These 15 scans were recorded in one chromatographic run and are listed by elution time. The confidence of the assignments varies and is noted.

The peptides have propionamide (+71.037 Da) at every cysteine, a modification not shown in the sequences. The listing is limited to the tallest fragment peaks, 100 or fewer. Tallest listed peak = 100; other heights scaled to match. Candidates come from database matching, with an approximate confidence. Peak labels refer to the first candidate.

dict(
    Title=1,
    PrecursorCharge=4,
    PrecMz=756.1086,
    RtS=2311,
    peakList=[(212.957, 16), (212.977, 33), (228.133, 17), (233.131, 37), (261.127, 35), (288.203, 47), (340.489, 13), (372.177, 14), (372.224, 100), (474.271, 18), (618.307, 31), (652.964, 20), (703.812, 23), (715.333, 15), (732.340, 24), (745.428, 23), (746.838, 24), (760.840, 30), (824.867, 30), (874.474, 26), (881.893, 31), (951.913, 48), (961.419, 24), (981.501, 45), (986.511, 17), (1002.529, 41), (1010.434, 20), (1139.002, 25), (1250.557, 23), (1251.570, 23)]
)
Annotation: int VQ = 228.133 | int IM(ox)-CO = 233.131 | int IM(ox) = 261.127 | y4+ = 372.224 | b14++ = 703.812 | y7+ = 745.428 | b16++ = 760.840 | b17++ = 824.867 | y8+ = 874.474 | b18++ = 881.893 | b20-H2O++ = 951.913 | y9+ = 1002.529 | b23++ = 1139.002
Hits:
  GRGGPPGQFHDNAN(deam)GGQNGTVQEIM(ox)IPAGK, 0.70
  GRGGPPGQFHDN(deam)ANGGQNGTVQEIM(ox)IPAGK, 0.15
  GRGGPPGQ(deam)FHDNANGGQNGTVQEIM(ox)IPAGK, 0.05
Too few site-determining ions to place the modification firmly.
Species: Bos taurus; Measured neutral mass: 3020.405 Da

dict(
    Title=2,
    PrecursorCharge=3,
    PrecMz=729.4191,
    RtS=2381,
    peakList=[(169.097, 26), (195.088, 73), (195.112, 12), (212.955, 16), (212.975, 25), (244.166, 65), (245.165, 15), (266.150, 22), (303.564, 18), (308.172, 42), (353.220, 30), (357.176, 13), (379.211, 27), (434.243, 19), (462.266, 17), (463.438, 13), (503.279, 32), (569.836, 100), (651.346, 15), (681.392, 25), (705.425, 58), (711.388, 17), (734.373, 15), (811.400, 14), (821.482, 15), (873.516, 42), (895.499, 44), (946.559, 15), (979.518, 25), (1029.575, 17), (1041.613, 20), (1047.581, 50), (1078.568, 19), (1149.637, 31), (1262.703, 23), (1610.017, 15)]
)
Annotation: y2+ = 244.166 | int APP = 266.150 | y7++ = 353.220 | int PAAPP = 434.243 | y12++ = 569.836 | b7+ = 681.392 | y7+ = 705.425 | y9+ = 873.516 | b11-H2O+ = 1029.575 | y11+ = 1041.613 | b11+ = 1047.581
Hits:
  LKAEPAAPPATPPAPAPPPAVPK via the M+1 peak, 0.90
Mods: none; Cleavages seen: 6 of 22; Species: Bos taurus; Measured neutral mass: 2185.235 Da (M+1 peak)

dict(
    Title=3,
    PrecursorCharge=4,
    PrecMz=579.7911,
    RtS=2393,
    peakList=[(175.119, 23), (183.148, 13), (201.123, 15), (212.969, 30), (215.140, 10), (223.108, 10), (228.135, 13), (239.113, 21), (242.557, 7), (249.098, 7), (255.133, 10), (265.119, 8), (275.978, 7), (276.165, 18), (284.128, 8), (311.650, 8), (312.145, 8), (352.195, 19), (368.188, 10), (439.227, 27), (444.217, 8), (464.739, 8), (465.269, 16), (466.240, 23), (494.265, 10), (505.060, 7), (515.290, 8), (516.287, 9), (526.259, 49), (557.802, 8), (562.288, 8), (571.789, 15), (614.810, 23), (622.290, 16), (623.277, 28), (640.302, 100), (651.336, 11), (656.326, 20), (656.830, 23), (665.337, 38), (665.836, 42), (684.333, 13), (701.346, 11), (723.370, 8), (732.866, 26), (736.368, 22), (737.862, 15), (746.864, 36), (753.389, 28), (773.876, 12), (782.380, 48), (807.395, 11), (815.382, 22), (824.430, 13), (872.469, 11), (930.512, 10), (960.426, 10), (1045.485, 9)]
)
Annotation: y1+ = 175.119 | int IT = 215.140 | int LN = 228.135 | int TY = 265.119 | y2+ = 276.165 | y5-H2O++ = 311.650 | y5-NH3++ = 312.145 | y6-H2O++ = 368.188 | y3+ = 439.227 | y4+ = 526.259 | b10++ = 614.810 | y5-H2O+ = 622.290 | y5-NH3+ = 623.277 | y5+ = 640.302 | b11-H2O++ = 656.326 | b11-NH3++ = 656.830 | b11++ = 665.337 | b11++ isotope = 665.836 | y6-NH3+ = 736.368 | b12-H2O++ = 737.862 | b12++ = 746.864 | y6+ = 753.389 | b13-NH3++ = 773.876 | b13++ = 782.380 | y7-NH3+ = 807.395 | y7+ = 824.430
Hits:
  KLN(deam)ITREEQDTYALNSYTR, 0.60
  KLNITREEQ(deam)DTYALNSYTR, 0.30
Too few site-determining ions to place the modification firmly.
Species: Bos taurus; Measured neutral mass: 2315.135 Da

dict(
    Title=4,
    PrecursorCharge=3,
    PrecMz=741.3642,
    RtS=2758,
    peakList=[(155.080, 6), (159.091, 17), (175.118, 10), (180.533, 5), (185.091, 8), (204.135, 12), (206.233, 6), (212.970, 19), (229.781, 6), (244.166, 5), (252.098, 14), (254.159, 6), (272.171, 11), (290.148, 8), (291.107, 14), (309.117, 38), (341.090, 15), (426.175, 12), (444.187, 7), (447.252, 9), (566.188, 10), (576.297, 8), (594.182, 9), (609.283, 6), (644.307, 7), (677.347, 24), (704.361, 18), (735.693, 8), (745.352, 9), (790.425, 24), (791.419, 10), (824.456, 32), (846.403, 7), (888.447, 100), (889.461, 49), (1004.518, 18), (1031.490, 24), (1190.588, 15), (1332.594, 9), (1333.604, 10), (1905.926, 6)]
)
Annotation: imm W = 159.091 | y2+ = 204.135 | b2+ = 254.159 | y4+ = 447.252 | y5+ = 576.297 | b10++ = 609.283 | b5+ = 644.307 | y6+ = 677.347 | b6+ = 745.352 | y7+ = 790.425 | b7+ = 846.403 | y9+ = 1004.518 | b9+ = 1031.490 | y10+ = 1190.588 | b11+ = 1332.594 | b11+ isotope = 1333.604
Hits:
  RPDFQTTGQWDVITEKDGK via the M+1 peak, 0.99
Mods: none; Cleavages seen: 12 of 18; Species: Bos taurus; Measured neutral mass: 2221.071 Da (M+1 peak)

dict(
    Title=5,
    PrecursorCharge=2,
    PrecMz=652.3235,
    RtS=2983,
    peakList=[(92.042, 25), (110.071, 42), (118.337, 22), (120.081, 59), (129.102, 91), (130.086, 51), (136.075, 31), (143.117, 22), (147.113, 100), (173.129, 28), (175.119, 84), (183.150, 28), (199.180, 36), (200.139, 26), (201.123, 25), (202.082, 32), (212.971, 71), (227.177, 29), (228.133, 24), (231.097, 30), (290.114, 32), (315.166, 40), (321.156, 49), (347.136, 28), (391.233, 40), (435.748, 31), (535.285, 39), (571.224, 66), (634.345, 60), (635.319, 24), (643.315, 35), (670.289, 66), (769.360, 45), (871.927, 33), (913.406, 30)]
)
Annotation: imm H = 110.071 | imm F = 120.081 | y1-H2O+ = 129.102 | y1-NH3+ = 130.086 | y1+ = 147.113 | b2+ = 290.114 | b3+ = 347.136 | y3+ = 391.233 | y8++ = 435.748 | y5+ = 535.285 | b5+ = 571.224 | y6+ = 634.345 | precursor-H2O++ = 643.315 | b6+ = 670.289 | b7+ = 769.360 | b9+ = 913.406
Hits:
  (fo)-FNGSHVVGSPFK, 0.90
Mods: formylation on the N-terminus; Precursor error: -2.5 ppm; Cleavages seen: 8 of 11; Species: Bos taurus; Measured neutral mass: 1302.632 Da

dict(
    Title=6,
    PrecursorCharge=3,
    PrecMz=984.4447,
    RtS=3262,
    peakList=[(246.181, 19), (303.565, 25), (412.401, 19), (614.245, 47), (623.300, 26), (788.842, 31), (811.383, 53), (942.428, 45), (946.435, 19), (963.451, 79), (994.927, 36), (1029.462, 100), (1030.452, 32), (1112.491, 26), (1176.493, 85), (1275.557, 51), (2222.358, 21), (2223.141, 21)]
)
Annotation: y2+ = 246.181 | int PSDQAD = 614.245 | y5+ = 623.300 | b16++ = 788.842 | y7+ = 811.383 | y8+ = 942.428 | b10-NH3+ = 946.435 | b10+ = 963.451 | y9+ = 1029.462 | y10-CH4SO+ = 1112.491 | y10+ = 1176.493 | y11+ = 1275.557
Hits:
  SKGGNIGYGEPSDQADVVM(ox)SMSTDDFVK via the M+1 peak, 0.85
Mods: oxidation on M19; Cleavages seen: 9 of 27; Species: Bos taurus; Measured neutral mass: 2950.312 Da (M+1 peak)

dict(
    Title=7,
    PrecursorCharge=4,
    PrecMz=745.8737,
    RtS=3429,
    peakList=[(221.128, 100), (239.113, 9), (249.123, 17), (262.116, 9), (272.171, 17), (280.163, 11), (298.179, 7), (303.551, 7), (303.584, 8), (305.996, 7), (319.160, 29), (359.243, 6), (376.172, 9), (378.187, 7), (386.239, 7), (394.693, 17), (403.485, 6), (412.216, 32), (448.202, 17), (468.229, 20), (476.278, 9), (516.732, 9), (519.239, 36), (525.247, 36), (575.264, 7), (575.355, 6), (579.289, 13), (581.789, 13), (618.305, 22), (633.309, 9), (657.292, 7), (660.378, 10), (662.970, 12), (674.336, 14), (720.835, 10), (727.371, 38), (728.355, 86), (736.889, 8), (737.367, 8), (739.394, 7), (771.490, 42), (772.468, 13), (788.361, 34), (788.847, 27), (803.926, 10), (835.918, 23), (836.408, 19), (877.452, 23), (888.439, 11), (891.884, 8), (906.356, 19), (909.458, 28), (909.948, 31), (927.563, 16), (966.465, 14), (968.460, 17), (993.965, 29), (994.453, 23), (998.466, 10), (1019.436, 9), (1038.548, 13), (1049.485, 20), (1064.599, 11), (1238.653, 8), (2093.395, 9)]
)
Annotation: b2+ = 239.113 | b3+ = 376.172 | y7++ = 386.239 | b7++ = 394.693 | b8++ = 468.229 | y4+ = 476.278 | b9-NH3++ = 516.732 | b9++ = 525.247 | b5+ = 575.264 | y5+ = 575.355 | b10++ = 581.789 | b6+ = 674.336 | y15-CH4SO++ = 803.926 | y15++ = 835.918 | y16-CH4SO++ = 877.452 | y16++ = 909.458 | y9+ = 927.563 | b9+ = 1049.485 | y11+ = 1238.653
Hits:
  THHQAVNFNIFEGM(ox)VCHGVPVVTISR via the M+1 peak, 0.99
Mods: oxidation on M14; Cleavages seen: 14 of 25; Species: Bos taurus; Measured neutral mass: 2979.466 Da (M+1 peak)

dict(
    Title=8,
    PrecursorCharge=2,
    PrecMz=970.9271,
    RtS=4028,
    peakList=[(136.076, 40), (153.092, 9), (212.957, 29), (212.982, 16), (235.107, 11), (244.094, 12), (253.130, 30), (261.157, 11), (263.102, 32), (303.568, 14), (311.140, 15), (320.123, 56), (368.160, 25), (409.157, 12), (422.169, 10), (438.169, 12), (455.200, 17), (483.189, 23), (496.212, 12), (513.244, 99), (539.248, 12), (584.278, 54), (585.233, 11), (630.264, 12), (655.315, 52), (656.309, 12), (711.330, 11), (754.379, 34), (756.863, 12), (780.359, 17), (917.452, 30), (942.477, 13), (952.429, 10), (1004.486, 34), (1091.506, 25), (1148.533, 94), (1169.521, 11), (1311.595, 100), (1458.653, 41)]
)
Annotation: imm Y = 136.076 | a2+ = 235.107 | b2+ = 263.102 | int YF = 311.140 | b3+ = 320.123 | int FGY = 368.160 | b4+ = 483.189 | y5-NH3+ = 496.212 | y5+ = 513.244 | y6+ = 584.278 | b5+ = 630.264 | y7+ = 655.315 | y13++ = 656.309 | y8+ = 754.379 | y9+ = 917.452 | y10+ = 1004.486 | y11+ = 1091.506 | y12+ = 1148.533 | y13+ = 1311.595 | y14+ = 1458.653
Hits:
  DFGYFYGSSYVAAPD(-h2o)GSR, 0.60
  DFGYFYGSSYVAAPDGS(-h2o)R, 0.25
Too few site-determining ions to place the modification firmly.
Species: Bos taurus; Measured neutral mass: 1939.840 Da

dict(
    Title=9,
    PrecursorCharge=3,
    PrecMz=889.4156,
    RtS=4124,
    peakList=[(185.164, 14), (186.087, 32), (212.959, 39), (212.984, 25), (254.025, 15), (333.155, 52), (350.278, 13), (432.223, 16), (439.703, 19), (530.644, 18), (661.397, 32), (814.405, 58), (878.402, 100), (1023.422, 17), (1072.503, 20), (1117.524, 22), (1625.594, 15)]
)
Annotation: b2+ = 186.087 | b3+ = 333.155 | b4+ = 432.223 | y8++ = 439.703 | y8-CH4SO+ = 814.405 | y8+ = 878.402
Hits:
  GQFVPVGGTWVEMDGNLPSGESM(ox)VR via the M+1 peak, 0.55
Measured neutral mass: 2665.225 Da (M+1 peak)

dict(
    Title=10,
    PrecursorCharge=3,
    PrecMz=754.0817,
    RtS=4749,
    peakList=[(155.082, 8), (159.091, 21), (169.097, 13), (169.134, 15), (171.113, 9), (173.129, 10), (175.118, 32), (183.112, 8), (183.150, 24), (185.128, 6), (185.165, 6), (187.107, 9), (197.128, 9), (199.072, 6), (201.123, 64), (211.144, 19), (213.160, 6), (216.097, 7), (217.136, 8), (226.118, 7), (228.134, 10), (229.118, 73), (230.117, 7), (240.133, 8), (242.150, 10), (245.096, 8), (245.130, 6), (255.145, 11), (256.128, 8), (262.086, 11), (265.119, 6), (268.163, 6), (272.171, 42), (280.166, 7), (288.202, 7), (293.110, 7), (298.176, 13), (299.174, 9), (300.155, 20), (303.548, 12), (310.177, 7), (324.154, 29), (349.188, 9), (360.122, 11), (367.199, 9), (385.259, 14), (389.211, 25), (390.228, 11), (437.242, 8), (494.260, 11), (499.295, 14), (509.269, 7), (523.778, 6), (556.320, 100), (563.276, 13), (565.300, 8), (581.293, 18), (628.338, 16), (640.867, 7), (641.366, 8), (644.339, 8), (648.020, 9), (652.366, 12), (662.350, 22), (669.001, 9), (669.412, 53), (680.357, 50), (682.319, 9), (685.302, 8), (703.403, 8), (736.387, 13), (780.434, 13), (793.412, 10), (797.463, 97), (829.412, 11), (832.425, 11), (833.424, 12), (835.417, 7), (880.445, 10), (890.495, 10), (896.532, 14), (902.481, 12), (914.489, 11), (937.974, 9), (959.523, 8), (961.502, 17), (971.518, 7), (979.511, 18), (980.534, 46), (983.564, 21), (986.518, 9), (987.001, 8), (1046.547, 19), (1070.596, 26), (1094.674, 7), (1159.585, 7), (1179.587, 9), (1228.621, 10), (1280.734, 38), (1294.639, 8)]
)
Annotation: int AP = 169.097 | int VP-CO = 169.134 | int LG = 171.113 | y1+ = 175.118 | int PL-CO = 183.150 | int LA = 185.128 | int SV = 187.107 | int VP = 197.128 | a2+ = 201.123 | int PL = 211.144 | int VQ = 228.134 | b2+ = 229.118 | int QI = 242.150 | y2-NH3+ = 255.145 | y2+ = 272.171 | int PLS-H2O = 280.166 | int PLS = 298.176 | int QIG = 299.174 | b3+ = 300.155 | int PPE = 324.154 | y3+ = 385.259 | int PPEL = 437.242 | b5+ = 494.260 | y4+ = 499.295 | y5+ = 556.320 | int PPELGS = 581.293 | y12++ = 640.867 | y12++ isotope = 641.366 | y6+ = 669.412 | b7+ = 736.387 | y7-NH3+ = 780.434 | b8+ = 793.412 | y7+ = 797.463 | b9+ = 880.445 | y8+ = 896.532 | b10-H2O+ = 961.502 | b10+ = 979.511 | y9+ = 983.564 | y10+ = 1070.596 | y12+ = 1280.734
Hits:
  DLAPPELGSVPLSSVQIGNLPR via the M+1 peak, 0.99
Mods: none; Cleavages seen: 17 of 21; Species: Bos taurus; Measured neutral mass: 2259.223 Da (M+1 peak)

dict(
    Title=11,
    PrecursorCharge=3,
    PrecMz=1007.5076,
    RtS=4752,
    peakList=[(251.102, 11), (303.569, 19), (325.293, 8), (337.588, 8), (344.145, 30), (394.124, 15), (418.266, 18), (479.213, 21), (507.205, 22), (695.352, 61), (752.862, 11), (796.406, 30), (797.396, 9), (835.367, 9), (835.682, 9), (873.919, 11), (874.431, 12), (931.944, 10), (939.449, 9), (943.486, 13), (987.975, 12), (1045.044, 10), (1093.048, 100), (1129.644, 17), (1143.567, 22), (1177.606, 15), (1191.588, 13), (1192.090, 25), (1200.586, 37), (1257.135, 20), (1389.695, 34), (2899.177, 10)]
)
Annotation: b3+ = 344.145 | int DDY = 394.124 | a4+ = 479.213 | b4+ = 507.205 | y12++ = 695.352 | y13++ = 752.862 | b7+ = 835.367 | y15++ = 873.919 | y17++ = 987.975 | y19++ = 1093.048 | y20++ = 1143.567 | y10+ = 1177.606 | y21-H2O++ = 1191.588 | y21-NH3++ = 1192.090 | y21++ = 1200.586 | y22++ = 1257.135 | y12+ = 1389.695
Hits:
  LDDYLNTPLLDEIDPDSTEELTVSRR via the M+1 peak, 0.90
Mods: none; Cleavages seen: 10 of 25; Species: Bos taurus; Measured neutral mass: 3019.501 Da (M+1 peak)

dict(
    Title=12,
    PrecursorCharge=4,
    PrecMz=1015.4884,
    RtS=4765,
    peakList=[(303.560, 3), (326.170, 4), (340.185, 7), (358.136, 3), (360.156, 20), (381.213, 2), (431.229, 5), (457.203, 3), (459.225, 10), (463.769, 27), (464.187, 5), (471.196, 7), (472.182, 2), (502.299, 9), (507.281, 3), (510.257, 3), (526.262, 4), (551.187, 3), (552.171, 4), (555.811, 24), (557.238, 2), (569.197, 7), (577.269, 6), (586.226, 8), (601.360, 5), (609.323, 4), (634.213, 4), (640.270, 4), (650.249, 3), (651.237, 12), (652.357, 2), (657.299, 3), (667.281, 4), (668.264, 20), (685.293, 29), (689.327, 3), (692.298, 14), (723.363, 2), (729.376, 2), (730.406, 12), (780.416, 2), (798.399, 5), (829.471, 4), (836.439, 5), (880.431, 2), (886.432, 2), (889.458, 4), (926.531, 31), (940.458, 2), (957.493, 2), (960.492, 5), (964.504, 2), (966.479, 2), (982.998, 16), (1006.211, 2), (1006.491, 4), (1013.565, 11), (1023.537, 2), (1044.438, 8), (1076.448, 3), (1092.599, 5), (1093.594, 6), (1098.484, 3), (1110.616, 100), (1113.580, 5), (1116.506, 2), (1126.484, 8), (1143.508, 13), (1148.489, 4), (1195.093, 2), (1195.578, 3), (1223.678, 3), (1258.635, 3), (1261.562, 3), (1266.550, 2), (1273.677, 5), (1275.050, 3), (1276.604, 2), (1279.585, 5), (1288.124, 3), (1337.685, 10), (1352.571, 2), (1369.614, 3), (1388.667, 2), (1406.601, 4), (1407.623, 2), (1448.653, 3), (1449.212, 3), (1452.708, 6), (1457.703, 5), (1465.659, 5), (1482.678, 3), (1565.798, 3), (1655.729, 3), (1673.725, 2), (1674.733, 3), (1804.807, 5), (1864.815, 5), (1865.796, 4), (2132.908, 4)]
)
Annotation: int VPE = 326.170 | int PEL = 340.185 | int NQD = 358.136 | int PFD = 360.156 | int PSPV = 381.213 | int NQDV = 457.203 | int DVPF = 459.225 | y8++ = 463.769 | b4+ = 471.196 | int NNQD = 472.182 | y4+ = 502.299 | y9++ = 507.281 | int PSPVE = 510.257 | int PELW = 526.262 | y10++ = 555.811 | b5-NH3+ = 569.197 | b5+ = 586.226 | y5+ = 601.360 | int PSPVEV = 609.323 | a6+ = 657.299 | b6-H2O+ = 667.281 | b6-NH3+ = 668.264 | b6+ = 685.293 | int PELWY = 689.327 | y6+ = 730.406 | y7+ = 829.471 | y8+ = 926.531 | y9+ = 1013.565 | b9+ = 1044.438 | y10-H2O+ = 1092.599 | y10-NH3+ = 1093.594 | y10+ = 1110.616 | y20++ = 1113.580 | b10-NH3+ = 1126.484 | b10+ = 1143.508 | y21++ = 1195.093 | y11+ = 1223.678 | b21-NH3++ = 1266.550 | b21++ = 1275.050 | y22++ = 1288.124 | b12-NH3+ = 1352.571 | b12+ = 1369.614 | y25-NH3++ = 1449.212 | y25++ = 1457.703 | b13-NH3+ = 1465.659 | b13+ = 1482.678 | b29-NH3++ = 1655.729
Hits:
  NNNQDVPFDVPELWYEEEKDSPTSLPSPVEVNLQK via the M+2 peak, 0.99
Mods: none; Cleavages seen: 18 of 34; Species: Bos taurus; Measured neutral mass: 4057.924 Da (M+2 peak)

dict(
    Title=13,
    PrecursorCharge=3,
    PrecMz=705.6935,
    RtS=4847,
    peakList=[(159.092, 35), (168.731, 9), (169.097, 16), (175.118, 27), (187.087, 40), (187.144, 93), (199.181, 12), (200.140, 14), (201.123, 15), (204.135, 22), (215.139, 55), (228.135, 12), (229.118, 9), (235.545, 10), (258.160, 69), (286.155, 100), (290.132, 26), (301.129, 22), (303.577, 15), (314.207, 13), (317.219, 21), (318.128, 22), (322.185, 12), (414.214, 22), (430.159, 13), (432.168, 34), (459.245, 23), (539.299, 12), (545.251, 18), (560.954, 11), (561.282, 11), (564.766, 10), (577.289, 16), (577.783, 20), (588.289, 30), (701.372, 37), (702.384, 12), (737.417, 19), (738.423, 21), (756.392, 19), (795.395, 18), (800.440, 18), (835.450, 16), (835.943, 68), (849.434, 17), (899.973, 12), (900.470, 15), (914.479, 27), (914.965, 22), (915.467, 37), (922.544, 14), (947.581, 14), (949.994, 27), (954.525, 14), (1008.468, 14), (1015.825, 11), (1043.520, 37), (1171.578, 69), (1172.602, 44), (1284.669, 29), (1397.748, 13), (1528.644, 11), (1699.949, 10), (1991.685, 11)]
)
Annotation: imm W = 159.092 | y1+ = 175.118 | a2+ = 258.160 | b2+ = 286.155 | y2+ = 322.185 | int WNL = 414.214 | int MWN = 432.168 | y3+ = 459.245 | int MWNL = 545.251 | y9-H2O++ = 577.289 | y9-NH3++ = 577.783 | y4+ = 588.289 | y5+ = 701.372 | y12++ = 756.392 | y6+ = 800.440 | y13++ = 849.434 | y7+ = 914.479 | y14++ = 914.965 | y14++ isotope = 915.467 | y8+ = 1043.520 | y9+ = 1171.578 | y10+ = 1284.669 | y11+ = 1397.748
Hits:
  VWMWNLIQENVIEHFR via the M+1 peak, 0.99
Mods: none; Cleavages seen: 14 of 15; Species: Bos taurus; Measured neutral mass: 2114.059 Da (M+1 peak)

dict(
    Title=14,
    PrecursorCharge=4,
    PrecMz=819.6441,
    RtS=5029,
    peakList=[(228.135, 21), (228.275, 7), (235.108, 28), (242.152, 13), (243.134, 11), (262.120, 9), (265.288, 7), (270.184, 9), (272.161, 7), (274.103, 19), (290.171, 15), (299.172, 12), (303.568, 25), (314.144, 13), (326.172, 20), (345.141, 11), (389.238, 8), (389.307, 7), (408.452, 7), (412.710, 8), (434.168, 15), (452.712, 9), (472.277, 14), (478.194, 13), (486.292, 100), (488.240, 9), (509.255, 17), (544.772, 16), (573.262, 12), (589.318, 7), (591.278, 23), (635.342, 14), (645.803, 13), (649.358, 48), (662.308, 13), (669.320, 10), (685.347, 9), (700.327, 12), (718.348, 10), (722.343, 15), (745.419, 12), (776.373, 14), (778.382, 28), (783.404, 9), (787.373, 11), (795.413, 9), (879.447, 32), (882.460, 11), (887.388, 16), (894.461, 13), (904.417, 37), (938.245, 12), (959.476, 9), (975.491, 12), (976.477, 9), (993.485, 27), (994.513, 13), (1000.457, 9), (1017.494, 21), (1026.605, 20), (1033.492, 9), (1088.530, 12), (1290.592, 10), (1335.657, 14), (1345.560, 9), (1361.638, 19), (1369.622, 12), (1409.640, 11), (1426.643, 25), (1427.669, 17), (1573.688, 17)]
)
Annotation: -
Hits: no reliable match
Measured neutral mass: 3274.547 Da

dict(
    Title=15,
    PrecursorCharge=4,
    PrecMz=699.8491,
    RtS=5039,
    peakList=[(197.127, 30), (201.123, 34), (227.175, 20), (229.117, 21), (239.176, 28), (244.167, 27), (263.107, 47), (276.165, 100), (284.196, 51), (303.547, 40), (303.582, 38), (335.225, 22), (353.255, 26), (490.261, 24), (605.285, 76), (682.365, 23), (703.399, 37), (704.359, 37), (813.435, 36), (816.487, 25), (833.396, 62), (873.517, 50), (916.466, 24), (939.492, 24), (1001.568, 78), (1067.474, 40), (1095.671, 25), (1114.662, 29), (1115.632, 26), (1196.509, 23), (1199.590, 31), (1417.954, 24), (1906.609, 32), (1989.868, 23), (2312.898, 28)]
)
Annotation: y2+ = 276.165 | int GLI = 284.196 | y4+ = 490.261 | y5+ = 605.285 | b7-H2O+ = 682.365 | y6+ = 704.359 | b8+ = 813.435 | y7+ = 833.396 | y9+ = 1067.474 | y10+ = 1196.509
Hits:
  EGVFPGLIPVLNSYLESM(ox)EVDVDTR via the M+1 peak, 0.70
  EGVFPGLIPVLN(deam)SYLESM(ox)EVDVDTR, 0.20
The 1 Da shift has two readings: isotope or deamidation.
Species: Bos taurus; Measured neutral mass: 2795.367 Da (M+1 peak)

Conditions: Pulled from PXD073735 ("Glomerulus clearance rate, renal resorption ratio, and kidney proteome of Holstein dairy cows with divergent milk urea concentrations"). The sample is from Bos taurus. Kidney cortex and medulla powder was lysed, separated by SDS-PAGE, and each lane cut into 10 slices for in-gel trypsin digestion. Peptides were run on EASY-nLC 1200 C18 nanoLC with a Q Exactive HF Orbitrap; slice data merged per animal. The sample was digested using trypsin. The instrument was Q Exactive HF.